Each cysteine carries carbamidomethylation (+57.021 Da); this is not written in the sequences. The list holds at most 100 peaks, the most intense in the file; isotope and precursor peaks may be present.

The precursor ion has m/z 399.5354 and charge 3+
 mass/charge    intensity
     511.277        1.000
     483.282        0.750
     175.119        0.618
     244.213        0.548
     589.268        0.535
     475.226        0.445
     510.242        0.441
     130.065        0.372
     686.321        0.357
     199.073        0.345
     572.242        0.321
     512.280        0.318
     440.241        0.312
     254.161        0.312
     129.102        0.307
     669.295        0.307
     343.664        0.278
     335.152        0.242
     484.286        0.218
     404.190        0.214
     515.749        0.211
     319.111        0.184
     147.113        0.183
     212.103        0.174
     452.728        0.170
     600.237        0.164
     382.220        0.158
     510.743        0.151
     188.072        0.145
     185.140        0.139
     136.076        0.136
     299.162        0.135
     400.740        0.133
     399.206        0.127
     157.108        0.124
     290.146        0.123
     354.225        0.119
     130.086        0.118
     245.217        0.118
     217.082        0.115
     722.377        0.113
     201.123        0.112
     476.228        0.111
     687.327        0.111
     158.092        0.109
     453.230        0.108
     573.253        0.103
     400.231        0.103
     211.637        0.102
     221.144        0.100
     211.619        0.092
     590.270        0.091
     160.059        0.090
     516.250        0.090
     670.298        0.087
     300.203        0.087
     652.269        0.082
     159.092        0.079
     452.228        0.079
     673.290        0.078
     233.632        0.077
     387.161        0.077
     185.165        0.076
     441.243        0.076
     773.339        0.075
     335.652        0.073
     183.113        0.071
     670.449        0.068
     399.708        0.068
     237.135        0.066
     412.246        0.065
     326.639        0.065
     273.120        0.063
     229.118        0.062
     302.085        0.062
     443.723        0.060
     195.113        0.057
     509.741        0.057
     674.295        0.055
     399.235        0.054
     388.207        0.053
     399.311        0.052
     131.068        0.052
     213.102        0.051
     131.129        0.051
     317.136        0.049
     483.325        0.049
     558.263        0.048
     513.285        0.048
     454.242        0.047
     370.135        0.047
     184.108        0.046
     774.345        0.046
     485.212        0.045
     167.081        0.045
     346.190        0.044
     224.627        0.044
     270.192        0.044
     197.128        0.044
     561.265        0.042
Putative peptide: RPWAPNANDR
Assignment confidence: 99%
Molecular formula: C51H77N19O15
Error: -0.2 ppm
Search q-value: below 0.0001
Protein match: Amoebiasin-1 (ICP1, Q6KCA4)
Protein positions: 84-93
Organism: Entamoeba histolytica
Measured neutral mass: 1195.584 Da
Explained peaks:
157.108 y1-H2O
158.092 y1-NH3
159.092 W immonium
175.119 y1
184.108 internal-PN-CO
211.619 b3-H2O 2+
212.103 internal-PN
237.135 b2-NH3
254.161 b2
273.120 y2-NH3
290.146 y2
335.152 y6-NH3 2+
335.652 y6-NH3 2+ 13C
343.664 y6 2+
387.161 y3-NH3
388.207 b7-H2O 2+
404.190 y3
412.246 a3
440.241 b3
441.243 b3 13C
452.228 internal-PWAP
475.226 y4
476.228 y4 13C
483.282 a4
484.286 a4 13C
511.277 b4
512.280 b4 13C
513.285 b4 13C2
572.242 y5-NH3
589.268 y5
590.270 y5 13C
669.295 y6-NH3
670.298 y6-NH3 13C
686.321 y6
687.327 y6 13C
722.377 b6

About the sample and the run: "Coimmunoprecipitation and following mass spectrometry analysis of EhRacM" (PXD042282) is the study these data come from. The biological material was derived from Entamoeba histolytica HM-1:IMSS. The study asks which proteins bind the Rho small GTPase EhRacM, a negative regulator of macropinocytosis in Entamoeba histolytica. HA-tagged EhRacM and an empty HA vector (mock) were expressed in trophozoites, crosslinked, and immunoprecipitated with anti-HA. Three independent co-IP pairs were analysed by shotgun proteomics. Experimental condition: strain: HM-1:IMSS; material: trophozoites; genotype: HA-EhRacM overexpression; treatment: DSP crosslinking; medium: BIS medium; extract: anti-HA co-immunoprecipitation eluate. Cleavage enzyme: trypsin. Recorded on Orbitrap Fusion Lumos.